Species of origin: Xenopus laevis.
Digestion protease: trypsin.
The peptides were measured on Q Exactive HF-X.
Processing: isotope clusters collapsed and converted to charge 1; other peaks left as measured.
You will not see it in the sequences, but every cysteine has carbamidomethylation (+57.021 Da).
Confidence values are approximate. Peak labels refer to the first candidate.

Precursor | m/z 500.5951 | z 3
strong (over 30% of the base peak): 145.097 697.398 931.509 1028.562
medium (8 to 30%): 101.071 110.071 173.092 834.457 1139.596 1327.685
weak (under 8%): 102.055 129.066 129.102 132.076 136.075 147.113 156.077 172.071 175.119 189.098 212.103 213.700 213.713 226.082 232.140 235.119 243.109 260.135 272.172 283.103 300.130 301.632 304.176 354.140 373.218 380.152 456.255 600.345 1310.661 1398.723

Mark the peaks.
175.119 y1 +R; 272.172 y2 +P; 373.218 y3 +T; 600.345 y5 +VQ; 697.398 y6 +P; 834.457 y7 +H; 931.509 y8 +P; 1028.562 y9 +P; 1327.685 y12 +GNQ; 1398.723 y13 +A; 173.092 b2 +TA; 1139.596 y10-NH3; 1310.661 y12-NH3; 212.103 b3-H2O; 145.097 a2; 129.066 int(AG); 172.071 int(GN); 235.119 int(PH); 243.109 int(NQ); 300.130 int(GNQ); 101.071 imm(Q); 110.071 imm(H)

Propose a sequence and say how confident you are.
TAGNQPPHPVQTPR
Probability correct: 0.99
Runners-up: none

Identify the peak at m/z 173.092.
m/z 173.092 corresponds to b2, i.e. the first 2 residues (TA), charge 1+.

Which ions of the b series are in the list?
b2.

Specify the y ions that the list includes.
y1, y2, y3, y5, y6, y7, y8, y9, y12 and y13.

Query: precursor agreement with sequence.
Computed m/z 500.5953, giving -0.4 ppm error.